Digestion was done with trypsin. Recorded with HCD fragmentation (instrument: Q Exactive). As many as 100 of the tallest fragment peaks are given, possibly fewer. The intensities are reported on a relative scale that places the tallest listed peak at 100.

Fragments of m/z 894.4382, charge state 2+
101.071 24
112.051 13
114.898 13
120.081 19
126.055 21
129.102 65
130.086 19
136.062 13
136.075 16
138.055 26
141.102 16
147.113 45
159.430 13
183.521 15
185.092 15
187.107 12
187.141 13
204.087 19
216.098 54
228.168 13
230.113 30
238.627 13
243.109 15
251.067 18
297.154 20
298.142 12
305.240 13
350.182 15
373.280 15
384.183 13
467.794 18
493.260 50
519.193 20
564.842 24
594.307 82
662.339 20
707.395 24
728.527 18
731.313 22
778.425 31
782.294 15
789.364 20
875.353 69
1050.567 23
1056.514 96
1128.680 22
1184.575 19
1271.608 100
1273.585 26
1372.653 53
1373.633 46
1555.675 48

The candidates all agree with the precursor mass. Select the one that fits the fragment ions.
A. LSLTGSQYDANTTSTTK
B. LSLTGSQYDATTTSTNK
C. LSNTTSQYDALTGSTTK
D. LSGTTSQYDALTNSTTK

Candidate C. The counts of b and y ions that match are 2 for A, 2 for B, 9 for C and 1 for D.

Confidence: near certain, 99%
Peak assignments: 1271.61 is y12; 1056.51 is y10; 594.31 is y6; 129.10 is y1-H2O; 1372.65 is y13; 493.26 is y5; 147.11 is y1; 778.43 is y8; 707.40 is y7; 101.07 is imm. Q; 297.15 is b3-H2O; 130.09 is y1-NH3; 1184.58 is y11; 136.08 is imm. Y; 298.14 is b3-NH3